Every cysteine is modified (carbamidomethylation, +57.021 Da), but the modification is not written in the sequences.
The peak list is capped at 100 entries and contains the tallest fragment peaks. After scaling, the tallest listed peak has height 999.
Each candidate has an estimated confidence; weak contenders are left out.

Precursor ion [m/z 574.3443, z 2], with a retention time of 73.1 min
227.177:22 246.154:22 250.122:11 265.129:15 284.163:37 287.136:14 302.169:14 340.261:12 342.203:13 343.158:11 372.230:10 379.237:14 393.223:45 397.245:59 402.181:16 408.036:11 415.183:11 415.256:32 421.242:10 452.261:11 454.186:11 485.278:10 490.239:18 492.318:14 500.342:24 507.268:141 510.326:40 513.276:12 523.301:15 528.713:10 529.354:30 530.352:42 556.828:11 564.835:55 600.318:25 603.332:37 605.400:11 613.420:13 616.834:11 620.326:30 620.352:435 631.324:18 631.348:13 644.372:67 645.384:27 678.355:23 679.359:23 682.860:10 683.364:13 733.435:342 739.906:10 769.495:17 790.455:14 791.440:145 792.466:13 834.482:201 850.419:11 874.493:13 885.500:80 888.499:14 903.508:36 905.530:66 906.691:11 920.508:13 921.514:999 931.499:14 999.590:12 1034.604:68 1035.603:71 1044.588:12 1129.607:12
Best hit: LISTLINFAR
Match confidence: 0.50
Other contenders: LLSTLINFAR, probability 0.50
Interpreted peaks under the best match: y8 (921.514), y5 (620.352), y6 (733.435), y7 (834.482), y4 (507.268), b8-NH3 (885.500), y9 isotope (1035.603), y9 (1034.604), b4-H2O (397.245), y3 (393.223), b5-H2O (510.326), y5-NH3 (603.332), y8-H2O (903.508), b4 (415.256), b2 (227.177), y2 (246.154), y4-NH3 (490.239), y5-NH3²⁺ (302.169), y8-H2O²⁺ (452.261)

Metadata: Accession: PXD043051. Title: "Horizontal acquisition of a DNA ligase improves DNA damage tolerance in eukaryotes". Source species: Adineta vaga. Conditions of this sample: material: whole animal soluble protein extract. Cleaved with trypsin. Instrument used: timsTOF Pro.